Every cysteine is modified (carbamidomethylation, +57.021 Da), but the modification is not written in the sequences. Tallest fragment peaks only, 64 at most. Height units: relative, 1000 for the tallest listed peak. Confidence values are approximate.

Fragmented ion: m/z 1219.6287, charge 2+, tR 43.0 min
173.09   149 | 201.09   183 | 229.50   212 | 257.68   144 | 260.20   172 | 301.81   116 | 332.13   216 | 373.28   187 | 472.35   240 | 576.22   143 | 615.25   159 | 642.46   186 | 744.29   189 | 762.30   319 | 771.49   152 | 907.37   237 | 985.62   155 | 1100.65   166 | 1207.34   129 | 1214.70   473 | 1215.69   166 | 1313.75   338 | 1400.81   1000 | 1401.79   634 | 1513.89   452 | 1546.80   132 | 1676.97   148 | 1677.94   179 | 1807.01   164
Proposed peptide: AEMATEEYISVNDTLEGIVILK 99%
Modified residues: none
Elemental formula: C107H176N24O38S
Calculated monoisotopic mass: 2437.2298 Da
Error: +5.3 ppm
Matched intensity: 72%
Backbone bonds with an ion: 14 of 21
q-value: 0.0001
Order not shown by the fragments: A1-E2, A4-E7, T14-L15, G17-I18, L21-K22
Assignments: 1400.81 [y13]; 1214.70 [y11]; 1513.89 [y14]; 1313.75 [y12]; 762.30 [b7]; 472.35 [y4]; 907.37 [b8-H2O]; 332.13 [b3]; 744.29 [b7-H2O]; 373.28 [y3]; 642.46 [y6]; 201.09 [b2]; 260.20 [y2]; 1100.65 [y10]; 615.25 [b6-H2O]; 985.62 [y9]; 771.49 [y7]; 173.09 [a2]; 1676.97 [y15]

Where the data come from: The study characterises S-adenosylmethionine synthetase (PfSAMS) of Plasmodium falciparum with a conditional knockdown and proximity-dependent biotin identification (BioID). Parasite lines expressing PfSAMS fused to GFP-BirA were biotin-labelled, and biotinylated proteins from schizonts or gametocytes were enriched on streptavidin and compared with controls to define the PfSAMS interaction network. Recorded for this sample: organism: Plasmodium falciparum; strain: NF54; extract: streptavidin pull-down of biotinylated proteins; method: nanoLC-MS/MS Orbitrap Exploris 480 DDA positive mode. Enzyme: trypsin. Precursor fragmentation: HCD.